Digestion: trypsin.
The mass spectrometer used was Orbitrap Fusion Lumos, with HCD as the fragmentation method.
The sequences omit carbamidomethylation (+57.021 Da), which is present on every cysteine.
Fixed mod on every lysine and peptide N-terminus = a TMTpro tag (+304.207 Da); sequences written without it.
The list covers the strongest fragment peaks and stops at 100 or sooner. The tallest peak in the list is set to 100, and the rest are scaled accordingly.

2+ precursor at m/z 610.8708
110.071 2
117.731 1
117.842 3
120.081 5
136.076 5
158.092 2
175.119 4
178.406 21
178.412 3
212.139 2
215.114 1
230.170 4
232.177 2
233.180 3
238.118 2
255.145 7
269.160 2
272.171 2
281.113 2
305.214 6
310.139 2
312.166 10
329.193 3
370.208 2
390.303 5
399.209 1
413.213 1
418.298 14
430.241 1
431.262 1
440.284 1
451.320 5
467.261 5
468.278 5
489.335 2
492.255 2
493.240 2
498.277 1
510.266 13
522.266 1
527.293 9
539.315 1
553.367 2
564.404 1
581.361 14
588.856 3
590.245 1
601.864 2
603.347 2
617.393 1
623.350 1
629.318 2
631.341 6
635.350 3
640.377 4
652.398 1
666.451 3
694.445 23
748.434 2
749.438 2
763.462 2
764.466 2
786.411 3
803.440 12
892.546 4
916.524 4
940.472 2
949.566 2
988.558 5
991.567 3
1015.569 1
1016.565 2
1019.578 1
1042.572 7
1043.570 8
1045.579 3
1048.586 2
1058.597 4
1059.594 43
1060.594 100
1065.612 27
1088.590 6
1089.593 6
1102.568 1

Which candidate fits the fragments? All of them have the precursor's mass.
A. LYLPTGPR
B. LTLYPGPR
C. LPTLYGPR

LYLPTGPR, listed as A.

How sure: secure, 99%
Peak annotations: {"694.445": "b3", "418.298": "b1", "581.361": "b2", "510.266": "y5-NH3", "803.440": "y7", "312.166": "y3-NH3", "527.293": "y5", "255.145": "y2-NH3", "305.214": "whole tag", "136.076": "imm Y", "390.303": "a1", "175.119": "y1", "892.546": "b5", "640.377": "y6", "666.451": "a3", "329.193": "y3", "786.411": "y7-NH3", "949.566": "b6", "601.864": "prec-H2O²⁺", "272.171": "y2", "158.092": "y1-NH3", "553.367": "a2", "623.350": "y6-NH3", "430.241": "y4", "413.213": "y4-NH3"}